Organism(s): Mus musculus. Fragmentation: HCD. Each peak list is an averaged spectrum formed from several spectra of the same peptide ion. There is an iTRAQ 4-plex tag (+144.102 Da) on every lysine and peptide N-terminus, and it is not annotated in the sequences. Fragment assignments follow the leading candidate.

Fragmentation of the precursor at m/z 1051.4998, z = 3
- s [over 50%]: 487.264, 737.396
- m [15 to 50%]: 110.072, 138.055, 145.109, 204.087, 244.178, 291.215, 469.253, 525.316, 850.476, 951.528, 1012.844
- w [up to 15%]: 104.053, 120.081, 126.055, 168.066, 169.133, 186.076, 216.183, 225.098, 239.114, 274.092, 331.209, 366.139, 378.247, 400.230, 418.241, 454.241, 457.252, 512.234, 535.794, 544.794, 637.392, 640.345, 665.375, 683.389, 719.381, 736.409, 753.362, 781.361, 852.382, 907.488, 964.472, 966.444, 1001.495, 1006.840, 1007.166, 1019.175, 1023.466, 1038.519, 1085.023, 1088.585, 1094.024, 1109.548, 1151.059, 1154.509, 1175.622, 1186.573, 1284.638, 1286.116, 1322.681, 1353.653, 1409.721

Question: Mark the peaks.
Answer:
291.215,y1 +K
378.247,y2 +S
525.316,y3 +F
640.345,y4 +D
737.396,y5 +P
850.476,y6 +L
951.528,y7 +T
1088.585,y8 +H
544.794,y8^2
1175.622,y9 +S
1322.681,y10 +F
1409.721,y11 +S
964.472,y17^2
1094.024,y20^2 +GMA
1151.059,y21^2 +N
1186.573,y22^2 +A
1284.638,y24^2 +PV
244.178,b1 +V
331.209,b2 +S
418.241,b3 +S
781.361,b6 +S[Phospho]PV
966.444,b8 +AN
1023.466,b9 +G
1154.509,b10 +M
719.381,y5-H2O
535.794,y8-H2O^2
1085.023,y20-H2O^2
400.230,b3-H2O
487.264,b4-H3PO4
683.389,b6-H3PO4
216.183,a1
753.362,a6
225.098,internal SH
239.114,internal HT
104.053,imm. M
110.072,imm. H
120.081,imm. F
145.109,whole tag

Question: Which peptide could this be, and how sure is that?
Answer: VSSS[Phospho]PVANGMASGSSTVSFSHTLPDFSK 0.98